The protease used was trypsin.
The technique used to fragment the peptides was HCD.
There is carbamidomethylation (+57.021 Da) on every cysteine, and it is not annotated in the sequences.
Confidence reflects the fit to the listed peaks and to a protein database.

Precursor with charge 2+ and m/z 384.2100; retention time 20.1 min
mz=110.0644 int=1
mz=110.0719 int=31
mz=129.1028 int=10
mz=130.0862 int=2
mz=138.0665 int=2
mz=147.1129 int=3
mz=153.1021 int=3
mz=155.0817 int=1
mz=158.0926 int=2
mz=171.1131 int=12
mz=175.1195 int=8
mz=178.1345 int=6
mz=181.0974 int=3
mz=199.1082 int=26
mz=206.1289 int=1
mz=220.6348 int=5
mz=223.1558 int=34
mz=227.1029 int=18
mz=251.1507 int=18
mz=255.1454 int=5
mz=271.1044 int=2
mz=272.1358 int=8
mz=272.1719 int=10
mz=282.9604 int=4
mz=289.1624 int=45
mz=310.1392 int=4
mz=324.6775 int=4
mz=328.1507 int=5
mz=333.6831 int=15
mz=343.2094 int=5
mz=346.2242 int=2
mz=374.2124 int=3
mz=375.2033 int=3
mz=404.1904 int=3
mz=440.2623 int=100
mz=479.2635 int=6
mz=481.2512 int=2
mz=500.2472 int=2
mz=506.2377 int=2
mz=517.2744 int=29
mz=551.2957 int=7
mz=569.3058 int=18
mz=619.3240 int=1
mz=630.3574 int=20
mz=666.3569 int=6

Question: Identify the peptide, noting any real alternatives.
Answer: HIIDNR [0.90]

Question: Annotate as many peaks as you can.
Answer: 289.1624 y2+, 223.1558 a2+, 110.0719 imm. H, 517.2744 y4+, 630.3574 y5+, 251.1507 b2+, 272.1358 y2-NH3+, 175.1195 y1+, 479.2635 b4+, 404.1904 y3+, 375.2033 precursor-H2O++, 500.2472 y4-NH3+, 158.0926 y1-NH3+, 346.2242 b3-H2O+
Likely interfering peptide: TPEPAPR, 2+, precursor 384.21. Ions: 199.1082 b2+, 272.1719 y2+, 328.1507 b3+, 343.2094 y3+, 440.2623 y4+, 569.3058 y5+, 666.3569 y6+